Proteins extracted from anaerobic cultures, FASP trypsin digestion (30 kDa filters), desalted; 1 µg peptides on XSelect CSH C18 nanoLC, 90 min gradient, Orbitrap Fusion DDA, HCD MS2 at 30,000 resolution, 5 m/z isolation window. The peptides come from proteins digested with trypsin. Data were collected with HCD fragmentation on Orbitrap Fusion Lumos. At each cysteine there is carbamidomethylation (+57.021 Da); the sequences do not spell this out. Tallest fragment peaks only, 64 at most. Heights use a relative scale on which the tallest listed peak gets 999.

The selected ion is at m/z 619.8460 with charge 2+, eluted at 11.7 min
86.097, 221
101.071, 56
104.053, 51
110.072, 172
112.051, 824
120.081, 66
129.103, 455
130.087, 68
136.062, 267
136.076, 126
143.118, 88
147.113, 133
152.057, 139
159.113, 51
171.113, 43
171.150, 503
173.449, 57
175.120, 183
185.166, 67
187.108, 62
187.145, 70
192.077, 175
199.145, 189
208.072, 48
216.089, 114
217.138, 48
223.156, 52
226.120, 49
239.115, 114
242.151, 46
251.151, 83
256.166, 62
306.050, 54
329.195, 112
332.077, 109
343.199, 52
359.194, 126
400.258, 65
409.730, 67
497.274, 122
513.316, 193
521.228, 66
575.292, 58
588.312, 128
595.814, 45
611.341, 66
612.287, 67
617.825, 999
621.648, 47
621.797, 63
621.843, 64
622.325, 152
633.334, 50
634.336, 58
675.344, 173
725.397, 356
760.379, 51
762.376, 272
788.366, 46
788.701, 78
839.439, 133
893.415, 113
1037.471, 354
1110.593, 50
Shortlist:
1) KSALNPDAPVAR 99%
PTMs: none; Theoretical neutral mass: 1237.6779 Da; Backbone bonds with an ion: 6 of 11; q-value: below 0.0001; Neutral mass: 1237.677 Da
Labelled peaks: y7 = 725.40 | immonium L/I = 86.10 | y5 = 513.32 | y1 = 175.12 | y8 = 839.44 | b10++ = 497.27 | b4 = 400.26 | y11 = 1110.59